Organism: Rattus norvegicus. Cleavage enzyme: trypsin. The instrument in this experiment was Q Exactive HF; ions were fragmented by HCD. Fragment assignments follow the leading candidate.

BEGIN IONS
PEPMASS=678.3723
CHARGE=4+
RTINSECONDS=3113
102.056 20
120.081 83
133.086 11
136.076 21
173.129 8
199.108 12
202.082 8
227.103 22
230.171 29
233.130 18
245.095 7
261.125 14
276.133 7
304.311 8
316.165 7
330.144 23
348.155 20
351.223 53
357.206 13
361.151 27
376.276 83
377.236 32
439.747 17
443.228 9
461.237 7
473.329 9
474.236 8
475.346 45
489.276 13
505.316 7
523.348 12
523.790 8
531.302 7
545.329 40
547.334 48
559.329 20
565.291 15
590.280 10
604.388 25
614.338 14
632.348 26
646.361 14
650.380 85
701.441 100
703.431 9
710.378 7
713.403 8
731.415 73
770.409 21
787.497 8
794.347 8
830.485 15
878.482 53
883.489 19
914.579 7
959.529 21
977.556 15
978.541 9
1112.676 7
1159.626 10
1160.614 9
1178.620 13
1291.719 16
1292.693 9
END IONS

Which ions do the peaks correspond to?
y1 +K[TMT6plex] at 376.276, y2 +V at 475.346, y3 +E at 604.388, y4 +P at 701.441, y4(2+) at 351.223, y5 +E at 830.485, y6 +E at 959.529, y8 +SI at 1159.626, y10(2+) +PY at 710.378, b3 +[TMT6plex]-DSV at 531.302, b4 +T at 632.348, b5 +V at 731.415, b6 +F at 878.482, b7 +V at 977.556, b9 +SN at 1178.620, b10 +L at 1291.719, b4-H2O at 614.338, b5-H2O at 713.403, b9-H2O at 1160.614, internal EP-CO at 199.108, internal SN at 202.082, internal EP at 227.103, internal PY-CO at 233.130, internal PY at 261.125, internal PYS-H2O at 330.144, internal PYS at 348.155, internal LPYS at 461.237, internal PYSIE at 590.280, immonium E at 102.056, immonium F at 120.081, immonium Y at 136.076, intact tag at 230.171

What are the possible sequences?
[TMT6plex]-DSVTVFVSNLPYSIEEPEVK[TMT6plex] - high, 99%

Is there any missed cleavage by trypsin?
Zero.

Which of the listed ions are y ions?
y1, y2, y3, y4, y5, y6, y8 and y10.